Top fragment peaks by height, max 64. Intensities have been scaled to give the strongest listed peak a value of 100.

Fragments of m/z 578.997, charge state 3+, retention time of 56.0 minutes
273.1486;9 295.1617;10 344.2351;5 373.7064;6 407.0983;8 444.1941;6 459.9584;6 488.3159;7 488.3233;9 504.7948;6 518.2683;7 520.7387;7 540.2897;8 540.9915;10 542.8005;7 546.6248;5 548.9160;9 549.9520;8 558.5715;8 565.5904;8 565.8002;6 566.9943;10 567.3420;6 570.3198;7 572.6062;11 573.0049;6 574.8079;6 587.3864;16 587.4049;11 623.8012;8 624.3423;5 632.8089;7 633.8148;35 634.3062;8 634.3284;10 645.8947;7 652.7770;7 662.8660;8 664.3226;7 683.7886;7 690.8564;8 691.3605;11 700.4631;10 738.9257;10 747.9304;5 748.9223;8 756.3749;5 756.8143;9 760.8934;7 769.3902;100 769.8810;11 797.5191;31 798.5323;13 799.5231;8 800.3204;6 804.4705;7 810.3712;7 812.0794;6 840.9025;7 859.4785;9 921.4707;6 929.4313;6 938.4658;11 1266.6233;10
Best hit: QLVEHSPFPIVLLSR (prob. 0.90)
Mods: none
Bonds covered: 4 of 14
Source protein: histidine kinase (NEF87_004821, A0ABY6HYC7)
Protein's organism: Candidatus Lokiarchaeum
Neutral mass: 1733.969 Da
Residues whose order the peaks leave open: Q1-F8, L12-R15
What each peak is: 295.1617 b(5)-H2O²⁺; 488.3159 y(4); 518.2683 b(9)²⁺; 565.8002 b(10)-H2O²⁺; 573.0049 parent-H2O³⁺; 574.8079 b(10)²⁺; 587.3864 y(5); 624.3423 b(11)²⁺; 700.4631 y(6); 738.9257 y(13)-NH3²⁺; 797.5191 y(7); 938.4658 b(8)

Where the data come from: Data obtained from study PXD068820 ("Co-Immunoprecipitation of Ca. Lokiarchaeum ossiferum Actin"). The biological source of the sample is Candidatus Lokiarchaeum ossiferum. The study asks which proteins interact with the archaeal actin homologue (Lokiactin) in the Asgard archaeon Candidatus Lokiarchaeum ossiferum, as part of work on actin-dependent protrusion dynamics and crawling motility. Formaldehyde-crosslinked enrichment cultures were lysed, and Lokiactin complexes were immunoprecipitated with an anti-Lokiactin antibody, with IgG beads as the negative control, in replicate pull-downs. The sample: material: formaldehyde-crosslinked cell lysate; treatment: IgG beads (control); extract: immunoprecipitation, on-bead digest. Peptides were produced with trypsin as the protease. Which instrument? timsTOF HT.